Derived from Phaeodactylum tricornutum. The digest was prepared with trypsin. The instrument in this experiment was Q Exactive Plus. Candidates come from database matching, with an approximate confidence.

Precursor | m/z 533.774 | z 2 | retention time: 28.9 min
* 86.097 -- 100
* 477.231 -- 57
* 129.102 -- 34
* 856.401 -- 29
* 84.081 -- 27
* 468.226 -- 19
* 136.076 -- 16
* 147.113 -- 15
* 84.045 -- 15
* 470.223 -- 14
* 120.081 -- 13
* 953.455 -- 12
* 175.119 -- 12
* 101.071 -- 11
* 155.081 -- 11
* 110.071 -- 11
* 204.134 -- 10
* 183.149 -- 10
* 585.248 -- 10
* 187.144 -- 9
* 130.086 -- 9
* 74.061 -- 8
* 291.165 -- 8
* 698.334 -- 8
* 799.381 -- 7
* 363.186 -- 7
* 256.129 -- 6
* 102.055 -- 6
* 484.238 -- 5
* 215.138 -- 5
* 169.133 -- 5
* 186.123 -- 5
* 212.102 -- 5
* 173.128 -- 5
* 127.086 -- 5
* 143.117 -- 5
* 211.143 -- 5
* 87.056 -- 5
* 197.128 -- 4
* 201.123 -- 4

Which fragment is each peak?
- 147.113: y(1) +K
- 363.186: y(3) +TD
- 953.455: y(8)
- 477.231: y(8)++
- 215.138: b(2) +LT
- 129.102: y(1)-H2O
- 130.086: y(1)-NH3
- 468.226: y(8)-H2O++
- 197.128: b(2)-H2O
- 187.144: a(2)
- 173.128: int VT-CO
- 201.123: int VT
- 74.061: T immonium
- 84.045: Q-NH3 immonium
- 84.081: K-NH3 immonium
- 86.097: L/I immonium
- 101.071: Q immonium
- 120.081: F immonium

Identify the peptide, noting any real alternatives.
LTQDFVTDK, probability 95%

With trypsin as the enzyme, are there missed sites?
The peptide contains none.

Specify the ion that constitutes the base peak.
At m/z 86.097 the ion is L/I immonium, which denotes the immonium ion of leucine or isoleucine.